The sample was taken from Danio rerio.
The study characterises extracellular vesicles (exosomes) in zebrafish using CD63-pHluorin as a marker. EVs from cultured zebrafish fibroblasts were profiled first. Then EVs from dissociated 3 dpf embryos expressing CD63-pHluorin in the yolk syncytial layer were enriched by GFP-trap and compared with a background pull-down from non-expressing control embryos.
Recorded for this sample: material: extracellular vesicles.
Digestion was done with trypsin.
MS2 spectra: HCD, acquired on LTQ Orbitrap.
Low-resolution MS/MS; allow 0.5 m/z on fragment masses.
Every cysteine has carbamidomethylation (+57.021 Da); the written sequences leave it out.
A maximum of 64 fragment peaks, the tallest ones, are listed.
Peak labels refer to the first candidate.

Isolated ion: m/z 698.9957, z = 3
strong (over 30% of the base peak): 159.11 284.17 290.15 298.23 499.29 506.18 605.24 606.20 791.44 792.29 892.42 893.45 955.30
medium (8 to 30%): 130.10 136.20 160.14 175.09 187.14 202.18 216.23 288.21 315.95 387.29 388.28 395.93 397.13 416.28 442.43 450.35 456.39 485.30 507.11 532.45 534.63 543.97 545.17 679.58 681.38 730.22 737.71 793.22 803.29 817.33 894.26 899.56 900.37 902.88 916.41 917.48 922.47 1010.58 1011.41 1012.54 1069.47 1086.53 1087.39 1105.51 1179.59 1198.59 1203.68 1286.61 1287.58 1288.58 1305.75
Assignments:
- 175.09: y(1)
- 290.15: y(2)
- 506.18: y(4)
- 605.24: y(5)
- 791.44: y(6)
- 892.42: y(7)
- 1179.59: y(10)
- 955.30: y(17)++
- 187.14: b(2)
- 803.29: b(8)
- 916.41: b(9)
- 1203.68: b(12)
- 1086.53: b(11)-H2O
- 543.97: b(11)-H2O++
- 1286.61: b(13)-H2O
- 216.23: a(3)
- 136.20: imm(Y)
- 159.11: imm(W)
- 507.11: y(4) iso1
- 1087.39: b(11)-H2O iso1
Proposed peptide: SVGSGDHYLSTVTWVTDDR [99%]
Modifications: none
Precursor mass error: -0.1 ppm
Share of listed intensity explained: 47%
Bonds covered: 9 of 18
Taxon: Danio rerio
Observed mass: 2093.965 Da
Order not shown by the fragments: S1-V2, G3-Y8, S10-V12, T16-D17